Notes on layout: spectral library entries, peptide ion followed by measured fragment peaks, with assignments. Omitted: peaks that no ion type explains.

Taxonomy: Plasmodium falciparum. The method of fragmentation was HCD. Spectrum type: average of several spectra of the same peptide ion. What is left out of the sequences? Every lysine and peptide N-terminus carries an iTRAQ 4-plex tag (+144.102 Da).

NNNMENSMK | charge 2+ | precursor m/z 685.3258
145.108(2524) tag ion
259.153(1203) b1
291.215(10000) y1
422.256(5233) y2
487.237(7596) b3
509.286(4229) y3
605.324(1051) y4-H2O
606.308(1052) y4-NH3
618.278(2809) b4
623.329(6991) y4
676.809(8944) parent-NH3 2+
734.366(1293) y5-H2O
747.323(1613) b5
752.377(2139) y5
883.418(2342) y6
980.435(1023) y7-NH3
Reliability: 0.99

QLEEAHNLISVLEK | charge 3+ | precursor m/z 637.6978
110.071(770) imm(H)
145.108(967) tag ion
181.108(418) int AH-CO
183.113(286) int IS-H2O
199.180(1079) int LI-CO
201.123(399) int IS
209.103(937) int AH
227.176(919) int LI
273.166(349) b1
291.214(3767) y1
386.251(257) b2
402.246(1704) y2-H2O
420.257(1698) y2
426.722(2330) b6 2+
474.735(526) b7-H2O 2+
475.230(595) b7-NH3 2+
483.742(10000) b7 2+
515.294(1410) b3
533.342(3577) y3
540.284(3428) b8 2+
596.826(843) b9 2+
616.339(301) a4
631.336(1390) b10-H2O 2+
631.693(535) parent-H2O 3+
632.410(1534) y4
640.341(358) b10 2+
644.341(2961) b4
701.433(311) y5-H2O
719.442(5181) y5
832.526(2109) y6
852.426(522) b6
945.610(765) y7
Reliability: 0.99

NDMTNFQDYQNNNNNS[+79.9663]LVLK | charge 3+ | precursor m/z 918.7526
136.076(6245) imm(Y)
145.108(1776) tag ion
216.098(720) int TN
229.094(1343) int NN
243.109(400) int QN
244.094(1204) int QD
245.093(300) int QD 13C
259.153(916) b1
276.134(448) int FQ
281.088(425) int S[+79.9663]L
291.216(10000) y1
292.129(410) int YQ
343.137(309) int NNN
357.153(284) b2-NH3
374.180(3831) b2
391.161(630) int FQD
404.301(9424) y2
477.224(492) a3
503.370(2698) y3
505.222(2600) b3
588.259(1509) b4-H2O
606.270(1288) b4
616.453(1047) y4
685.476(1256) y5-H3PO4
702.302(561) b5-H2O
703.289(402) b5-NH3
720.313(4224) b5
799.520(1050) y6-H3PO4
839.384(696) a6
867.382(2179) b6
913.561(441) y7-H3PO4
995.443(850) b7
1093.439(504) b8-NH3
1110.467(1768) b8
Reliability: 0.99